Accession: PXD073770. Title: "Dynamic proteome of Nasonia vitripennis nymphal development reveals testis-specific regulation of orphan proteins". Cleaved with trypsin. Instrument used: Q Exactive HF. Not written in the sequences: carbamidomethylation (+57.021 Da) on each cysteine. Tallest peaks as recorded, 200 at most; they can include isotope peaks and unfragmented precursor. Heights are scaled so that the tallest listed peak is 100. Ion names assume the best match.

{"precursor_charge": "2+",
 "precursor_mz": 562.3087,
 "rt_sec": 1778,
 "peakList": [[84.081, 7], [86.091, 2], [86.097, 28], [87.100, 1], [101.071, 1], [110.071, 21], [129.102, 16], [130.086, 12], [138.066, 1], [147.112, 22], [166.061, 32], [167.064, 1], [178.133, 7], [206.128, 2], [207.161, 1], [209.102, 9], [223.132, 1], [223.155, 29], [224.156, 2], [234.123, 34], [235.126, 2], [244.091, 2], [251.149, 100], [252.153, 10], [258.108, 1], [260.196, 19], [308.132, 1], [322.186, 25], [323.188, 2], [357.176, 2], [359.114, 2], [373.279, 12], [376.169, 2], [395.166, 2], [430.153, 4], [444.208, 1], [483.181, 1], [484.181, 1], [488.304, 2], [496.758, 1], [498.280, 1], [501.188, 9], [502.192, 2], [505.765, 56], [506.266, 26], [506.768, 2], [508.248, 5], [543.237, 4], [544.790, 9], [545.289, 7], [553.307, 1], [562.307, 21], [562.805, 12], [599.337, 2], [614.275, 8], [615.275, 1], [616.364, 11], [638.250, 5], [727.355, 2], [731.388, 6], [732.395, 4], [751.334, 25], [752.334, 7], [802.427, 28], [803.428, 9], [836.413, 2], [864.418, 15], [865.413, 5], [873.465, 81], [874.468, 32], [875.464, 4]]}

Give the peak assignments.
147.112 y1 +K
260.196 y2 +L
373.279 y3 +I
488.304 y4 +D
616.364 y5 +Q
731.388 y6 +D
802.427 y7 +A
873.465 y8 +A
505.765 y9++ +H
251.149 b2 +LH
322.186 b3 +A
508.248 b5 +AD
751.334 b7 +QD
376.169 b7++
864.418 b8 +I
129.102 y1-H2O
130.086 y1-NH3
599.337 y5-NH3
496.758 y9-H2O++
223.155 a2
553.307 parent-H2O++
562.307 parent++
209.102 internal-HA
244.091 internal-DQ
258.108 internal-AAD
357.176 internal-QDI
395.166 internal-HAAD
430.153 internal-ADQD
84.081 imm(K-NH3)
86.097 imm(L/I)
101.071 imm(Q)
110.071 imm(H)
87.100 imm(L/I) isotope
224.156 a2 isotope
252.153 b2 isotope
323.188 b3 isotope
506.266 y9++ isotope
506.768 y9++ 2nd isotope
562.805 parent++ isotope
732.395 y6 isotope
752.334 b7 isotope
803.428 y7 isotope
874.468 y8 isotope
875.464 y8 2nd isotope

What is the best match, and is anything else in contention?
LHAADQDILK, 0.99

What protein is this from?
Uncharacterized protein (A0A7M7PXX6), residues 23 to 32 (other genes whose proteins hold it: 1).

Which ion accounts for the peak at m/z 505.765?
At m/z 505.765: y9++, corresponding to the last 9 residues (HAADQDILK), charge 2+.

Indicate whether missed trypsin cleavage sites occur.
None.